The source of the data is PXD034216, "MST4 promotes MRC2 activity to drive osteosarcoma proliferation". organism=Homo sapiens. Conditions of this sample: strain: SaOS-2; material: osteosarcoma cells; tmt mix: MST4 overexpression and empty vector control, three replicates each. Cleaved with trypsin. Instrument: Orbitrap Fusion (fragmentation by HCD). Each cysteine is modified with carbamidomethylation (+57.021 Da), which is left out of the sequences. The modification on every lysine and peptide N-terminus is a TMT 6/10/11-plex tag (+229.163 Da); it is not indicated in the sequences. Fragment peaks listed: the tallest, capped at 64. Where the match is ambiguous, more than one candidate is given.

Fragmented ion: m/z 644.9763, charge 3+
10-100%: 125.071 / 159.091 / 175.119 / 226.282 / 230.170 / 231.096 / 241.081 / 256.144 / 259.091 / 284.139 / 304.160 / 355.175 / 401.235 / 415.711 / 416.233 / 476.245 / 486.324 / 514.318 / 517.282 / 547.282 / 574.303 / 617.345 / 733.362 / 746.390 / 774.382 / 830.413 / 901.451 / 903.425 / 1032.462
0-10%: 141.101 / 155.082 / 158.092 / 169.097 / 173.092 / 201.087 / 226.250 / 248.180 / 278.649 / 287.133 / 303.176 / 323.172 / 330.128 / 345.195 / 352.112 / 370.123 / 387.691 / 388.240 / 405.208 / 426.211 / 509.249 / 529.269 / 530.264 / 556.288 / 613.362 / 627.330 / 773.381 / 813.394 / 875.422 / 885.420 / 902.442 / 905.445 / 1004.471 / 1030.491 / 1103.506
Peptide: DATGAEEEAPWAATER (confidence 99%)
Precursor error: +0.4 ppm
Matched intensity: 81%
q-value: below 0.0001
From protein: Malonyl-CoA-acyl carrier protein transacylase, mitochondrial (MCAT, Q8IVS2)
Location: 41-56
Species: Homo sapiens
Observed mass: 1931.907 Da
Identified fragments: int. AP-CO at 141.101, int. AT-H2O at 155.082, y1-NH3 at 158.092, imm(W) at 159.091, int. AP at 169.097, int. AT at 173.092, y1 at 175.119, int. AE at 201.087, cleaved tag at 230.170, int. TE at 231.096, int. EE-H2O at 241.081, int. PW-CO at 256.144, int. EE at 259.091, int. PW at 284.139, y2-NH3 at 287.133, y2 at 304.160, int. AEE at 330.128, b1 at 345.195, int. APW at 355.175, a2 at 388.240, y3 at 405.208, y7 2+ at 415.711, b2 at 416.233, int. APWA at 426.211, y4 at 476.245, b3 at 517.282, y5-H2O at 529.269, y5 at 547.282, b4-H2O at 556.288, b4 at 574.303, b5-H2O at 627.330, y6 at 733.362, a6 at 746.390, b6 at 774.382, y7-NH3 at 813.394, y7 at 830.413, b7-H2O at 885.420, y8 at 901.451, b7 at 903.425, a8 at 1004.471, y9 at 1030.491, b8 at 1032.462, b9 at 1103.506